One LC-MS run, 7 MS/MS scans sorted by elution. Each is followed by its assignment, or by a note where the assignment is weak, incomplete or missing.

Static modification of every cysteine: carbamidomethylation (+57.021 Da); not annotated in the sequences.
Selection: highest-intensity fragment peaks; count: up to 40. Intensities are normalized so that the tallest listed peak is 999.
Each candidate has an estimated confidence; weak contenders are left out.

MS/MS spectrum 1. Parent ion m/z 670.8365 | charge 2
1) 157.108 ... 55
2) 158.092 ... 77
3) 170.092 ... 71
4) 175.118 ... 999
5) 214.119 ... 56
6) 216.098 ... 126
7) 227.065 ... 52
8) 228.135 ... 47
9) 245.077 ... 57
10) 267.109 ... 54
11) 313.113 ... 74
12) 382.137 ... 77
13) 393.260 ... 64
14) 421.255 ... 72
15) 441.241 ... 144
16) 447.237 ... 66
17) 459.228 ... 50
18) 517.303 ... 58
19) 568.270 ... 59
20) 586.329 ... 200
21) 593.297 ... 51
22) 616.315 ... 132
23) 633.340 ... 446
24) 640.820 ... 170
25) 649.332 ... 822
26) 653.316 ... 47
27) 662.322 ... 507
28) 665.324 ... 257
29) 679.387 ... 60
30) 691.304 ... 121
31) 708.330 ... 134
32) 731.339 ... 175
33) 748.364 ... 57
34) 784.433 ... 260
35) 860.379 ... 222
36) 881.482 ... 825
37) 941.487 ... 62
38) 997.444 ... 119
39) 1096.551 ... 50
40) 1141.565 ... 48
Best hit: unassigned

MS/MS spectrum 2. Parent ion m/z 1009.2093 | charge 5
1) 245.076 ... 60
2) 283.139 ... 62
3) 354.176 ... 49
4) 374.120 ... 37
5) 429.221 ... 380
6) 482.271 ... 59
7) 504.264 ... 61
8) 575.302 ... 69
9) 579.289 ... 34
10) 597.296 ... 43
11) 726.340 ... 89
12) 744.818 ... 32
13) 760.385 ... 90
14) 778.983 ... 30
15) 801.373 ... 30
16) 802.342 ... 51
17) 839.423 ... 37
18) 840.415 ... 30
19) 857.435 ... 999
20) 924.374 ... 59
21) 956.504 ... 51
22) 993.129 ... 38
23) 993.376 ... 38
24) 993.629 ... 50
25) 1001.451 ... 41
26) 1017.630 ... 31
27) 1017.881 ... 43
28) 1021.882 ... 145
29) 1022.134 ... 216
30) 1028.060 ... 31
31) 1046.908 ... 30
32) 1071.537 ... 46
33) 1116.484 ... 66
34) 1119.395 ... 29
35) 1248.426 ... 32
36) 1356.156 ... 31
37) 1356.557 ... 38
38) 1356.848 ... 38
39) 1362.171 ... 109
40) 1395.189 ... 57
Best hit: no reliable match

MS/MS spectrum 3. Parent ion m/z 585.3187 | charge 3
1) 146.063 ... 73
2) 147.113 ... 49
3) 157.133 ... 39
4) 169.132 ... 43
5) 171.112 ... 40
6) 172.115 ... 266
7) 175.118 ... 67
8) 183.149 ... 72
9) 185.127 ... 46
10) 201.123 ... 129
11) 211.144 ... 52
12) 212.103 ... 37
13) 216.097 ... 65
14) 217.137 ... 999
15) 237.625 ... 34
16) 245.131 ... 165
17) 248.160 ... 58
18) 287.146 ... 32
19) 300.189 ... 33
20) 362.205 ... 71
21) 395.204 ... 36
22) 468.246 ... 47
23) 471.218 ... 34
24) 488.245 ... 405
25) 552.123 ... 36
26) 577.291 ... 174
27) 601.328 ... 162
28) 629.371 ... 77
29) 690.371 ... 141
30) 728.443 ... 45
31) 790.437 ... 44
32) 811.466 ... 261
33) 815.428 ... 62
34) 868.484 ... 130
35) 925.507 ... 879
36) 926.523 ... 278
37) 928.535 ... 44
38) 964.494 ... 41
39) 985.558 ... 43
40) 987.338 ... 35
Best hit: no peptide assigned

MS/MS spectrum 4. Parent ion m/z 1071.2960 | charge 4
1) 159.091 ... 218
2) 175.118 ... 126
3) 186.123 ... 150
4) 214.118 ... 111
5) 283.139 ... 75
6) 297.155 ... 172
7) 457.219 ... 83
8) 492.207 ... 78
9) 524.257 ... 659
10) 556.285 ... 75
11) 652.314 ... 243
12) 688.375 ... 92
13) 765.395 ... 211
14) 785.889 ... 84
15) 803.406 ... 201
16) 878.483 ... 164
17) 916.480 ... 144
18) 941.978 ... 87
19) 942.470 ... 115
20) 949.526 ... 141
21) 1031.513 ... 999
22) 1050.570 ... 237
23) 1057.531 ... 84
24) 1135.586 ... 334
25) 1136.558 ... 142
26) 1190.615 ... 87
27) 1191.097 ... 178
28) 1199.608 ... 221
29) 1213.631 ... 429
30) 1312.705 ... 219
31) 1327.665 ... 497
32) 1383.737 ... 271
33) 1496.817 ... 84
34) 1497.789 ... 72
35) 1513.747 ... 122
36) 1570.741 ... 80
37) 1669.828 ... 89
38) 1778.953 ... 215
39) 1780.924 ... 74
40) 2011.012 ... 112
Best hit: unidentified

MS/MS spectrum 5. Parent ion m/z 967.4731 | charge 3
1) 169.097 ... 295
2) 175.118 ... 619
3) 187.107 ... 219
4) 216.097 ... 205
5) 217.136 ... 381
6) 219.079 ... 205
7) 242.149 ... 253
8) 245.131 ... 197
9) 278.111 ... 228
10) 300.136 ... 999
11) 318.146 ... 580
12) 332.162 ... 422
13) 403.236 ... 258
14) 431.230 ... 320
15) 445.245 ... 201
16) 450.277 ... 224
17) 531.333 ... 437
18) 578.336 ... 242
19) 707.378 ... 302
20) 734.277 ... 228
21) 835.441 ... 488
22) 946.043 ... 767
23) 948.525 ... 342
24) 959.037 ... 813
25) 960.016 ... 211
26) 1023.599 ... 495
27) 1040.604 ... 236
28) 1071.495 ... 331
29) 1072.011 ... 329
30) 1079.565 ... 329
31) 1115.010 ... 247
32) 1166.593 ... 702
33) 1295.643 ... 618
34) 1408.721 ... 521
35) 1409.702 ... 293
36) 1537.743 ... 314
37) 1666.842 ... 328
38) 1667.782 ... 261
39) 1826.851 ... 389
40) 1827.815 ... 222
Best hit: unidentified

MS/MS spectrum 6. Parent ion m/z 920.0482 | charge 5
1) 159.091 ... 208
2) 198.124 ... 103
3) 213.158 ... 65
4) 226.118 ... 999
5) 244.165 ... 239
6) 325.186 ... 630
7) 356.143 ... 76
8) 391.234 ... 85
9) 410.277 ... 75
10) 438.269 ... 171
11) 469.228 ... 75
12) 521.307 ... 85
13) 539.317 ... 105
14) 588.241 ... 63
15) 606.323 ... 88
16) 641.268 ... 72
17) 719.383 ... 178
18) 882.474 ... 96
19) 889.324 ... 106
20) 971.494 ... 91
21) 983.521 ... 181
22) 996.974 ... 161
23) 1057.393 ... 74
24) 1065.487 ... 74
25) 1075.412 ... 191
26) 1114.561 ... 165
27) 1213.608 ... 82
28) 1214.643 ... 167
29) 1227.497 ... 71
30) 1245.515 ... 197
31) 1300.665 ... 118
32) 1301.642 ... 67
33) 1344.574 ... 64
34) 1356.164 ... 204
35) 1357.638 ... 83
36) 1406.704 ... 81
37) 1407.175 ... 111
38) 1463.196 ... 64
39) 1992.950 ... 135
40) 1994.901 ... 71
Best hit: unidentified

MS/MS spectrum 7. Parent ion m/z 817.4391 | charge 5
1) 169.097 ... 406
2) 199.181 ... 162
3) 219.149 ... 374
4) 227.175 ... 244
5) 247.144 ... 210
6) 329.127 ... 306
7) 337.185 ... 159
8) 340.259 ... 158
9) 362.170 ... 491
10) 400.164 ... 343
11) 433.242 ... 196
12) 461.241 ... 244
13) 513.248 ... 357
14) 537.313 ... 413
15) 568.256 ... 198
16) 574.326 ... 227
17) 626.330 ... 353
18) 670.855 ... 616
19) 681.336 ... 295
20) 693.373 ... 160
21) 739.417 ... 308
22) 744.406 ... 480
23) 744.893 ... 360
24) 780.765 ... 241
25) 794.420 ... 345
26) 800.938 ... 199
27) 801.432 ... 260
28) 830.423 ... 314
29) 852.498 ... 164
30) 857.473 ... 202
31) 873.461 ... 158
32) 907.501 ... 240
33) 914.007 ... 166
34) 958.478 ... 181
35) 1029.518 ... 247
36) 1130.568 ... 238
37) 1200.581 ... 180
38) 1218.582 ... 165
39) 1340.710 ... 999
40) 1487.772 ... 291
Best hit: not identified

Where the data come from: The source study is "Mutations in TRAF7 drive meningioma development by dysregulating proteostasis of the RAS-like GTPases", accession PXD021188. Source organism: Homo sapiens. The peptides come from proteins digested with trypsin. Data acquired on Q Exactive HF.